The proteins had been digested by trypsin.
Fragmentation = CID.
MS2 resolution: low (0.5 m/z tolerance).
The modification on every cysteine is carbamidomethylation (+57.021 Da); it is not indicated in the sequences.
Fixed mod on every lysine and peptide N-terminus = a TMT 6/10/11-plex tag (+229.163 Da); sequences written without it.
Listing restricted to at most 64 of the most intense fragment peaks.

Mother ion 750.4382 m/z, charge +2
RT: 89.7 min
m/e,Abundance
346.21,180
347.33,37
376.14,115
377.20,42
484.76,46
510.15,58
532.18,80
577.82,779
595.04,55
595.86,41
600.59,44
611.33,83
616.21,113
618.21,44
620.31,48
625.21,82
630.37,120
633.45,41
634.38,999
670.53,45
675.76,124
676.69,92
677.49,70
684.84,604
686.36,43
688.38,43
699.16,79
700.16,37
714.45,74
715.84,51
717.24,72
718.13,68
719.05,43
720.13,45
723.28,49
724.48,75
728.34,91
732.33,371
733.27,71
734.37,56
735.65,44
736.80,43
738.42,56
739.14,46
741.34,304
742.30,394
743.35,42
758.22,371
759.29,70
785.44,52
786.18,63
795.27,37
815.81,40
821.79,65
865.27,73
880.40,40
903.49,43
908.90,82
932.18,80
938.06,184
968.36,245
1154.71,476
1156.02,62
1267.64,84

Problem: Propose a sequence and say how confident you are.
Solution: VETAQPLWITL (almost certain)

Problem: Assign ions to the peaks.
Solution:
* 346.21 = y3
* 532.18 = y4
* 630.37 = b4
* 724.48 = y6-H2O
* 741.34 = precursor-H2O^2
* 742.30 = y6
* 743.35 = y6+i
* 758.22 = b5
* 759.29 = b5+i
* 968.36 = b7
* 1154.71 = b8
* 1267.64 = b9

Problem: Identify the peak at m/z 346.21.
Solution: Peak m/z 346.21 -> y3: the last 3 residues (ITL), charge 1+.

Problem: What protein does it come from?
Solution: Capping protein-inhibiting regulator of actin dynamics (CRACD, Q6ZU35), residues 1082 to 1092.